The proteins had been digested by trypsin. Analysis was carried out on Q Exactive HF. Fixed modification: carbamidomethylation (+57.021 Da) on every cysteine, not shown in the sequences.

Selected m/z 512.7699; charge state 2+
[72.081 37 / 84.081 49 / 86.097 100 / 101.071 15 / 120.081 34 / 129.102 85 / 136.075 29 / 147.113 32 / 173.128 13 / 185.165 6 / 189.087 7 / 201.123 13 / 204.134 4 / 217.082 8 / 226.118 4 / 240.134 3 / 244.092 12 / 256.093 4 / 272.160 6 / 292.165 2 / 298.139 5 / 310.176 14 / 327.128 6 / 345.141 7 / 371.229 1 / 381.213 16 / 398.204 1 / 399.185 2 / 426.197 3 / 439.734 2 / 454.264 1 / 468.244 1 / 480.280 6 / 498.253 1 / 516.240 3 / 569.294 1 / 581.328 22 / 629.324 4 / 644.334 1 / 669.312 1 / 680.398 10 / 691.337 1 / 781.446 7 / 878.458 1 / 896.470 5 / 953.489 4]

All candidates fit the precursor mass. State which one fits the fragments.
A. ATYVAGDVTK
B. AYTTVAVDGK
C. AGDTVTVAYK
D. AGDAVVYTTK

C

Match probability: 99%
Peak labels: y_1 147.113, y_2 310.176, y_3 381.213, y_4 480.280, y_5 581.328, y_6 680.398, y_7 781.446, y_8 896.470, y_9 953.489, b_3 244.092, b_4 345.141, y_1-H2O 129.102, y_2-H2O 292.165, y_8-H2O 878.458, y_8-H2O++ 439.734, y_9-H2O++ 468.244, b_4-H2O 327.128, b_5-H2O 426.197, a_2 101.071, int TVA 272.160, int VTVA 371.229, imm(V) 72.081, imm(K-NH3) 84.081, imm(Y) 136.075